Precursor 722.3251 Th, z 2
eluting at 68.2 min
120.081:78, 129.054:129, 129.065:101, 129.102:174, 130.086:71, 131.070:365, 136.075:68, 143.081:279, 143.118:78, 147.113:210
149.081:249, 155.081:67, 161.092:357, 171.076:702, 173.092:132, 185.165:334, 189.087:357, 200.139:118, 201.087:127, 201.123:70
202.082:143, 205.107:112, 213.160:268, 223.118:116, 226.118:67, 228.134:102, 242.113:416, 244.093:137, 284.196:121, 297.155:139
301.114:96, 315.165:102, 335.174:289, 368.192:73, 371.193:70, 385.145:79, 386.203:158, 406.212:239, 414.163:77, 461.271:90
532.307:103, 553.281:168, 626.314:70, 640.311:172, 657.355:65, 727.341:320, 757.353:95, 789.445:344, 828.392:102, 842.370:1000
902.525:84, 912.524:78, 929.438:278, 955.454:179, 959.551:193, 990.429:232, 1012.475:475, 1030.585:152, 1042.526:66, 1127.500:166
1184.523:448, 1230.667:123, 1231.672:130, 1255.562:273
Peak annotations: 120.081 imm(F), 129.065 int AG, 129.102 y1-H2O, 130.086 y1-NH3, 147.113 y1, 155.081 int TA-H2O, 161.092 a2, 171.076 b2-H2O, 173.092 int TA, 189.087 b2, 242.113 b3-H2O, 244.093 int AGD, 301.114 int AGDG, 335.174 y3, 406.212 y4, 414.163 b5-H2O, 553.281 y5, 640.311 y6, 727.341 y7, 842.370 y8, 955.454 y9, 1012.475 y10, 1127.500 y11, 1184.523 y12, 1255.562 y13
Leading candidate: STAGDGIDSSFAGMK
Estimated confidence: near certain
Mods: none; Molecular formula: C59H94N16O24S; Theoretical neutral mass: 1442.6348 Da; Error: +0.6 ppm; Intensity explained: 55%; Bond coverage: 12 of 14; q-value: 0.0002; From protein: Eukaryotic translation initiation factor 2 subunit beta (AXG93_1024s1010, A0A176VPK6); Organism: Marchantia polymorpha; Stretches of unproven order: S1-T2, G13-M14

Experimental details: Source organism: Marchantia polymorpha. Digestion of the proteins employed trypsin. Fragmentation was carried out by HCD, with Orbitrap Exploris 480 as the instrument.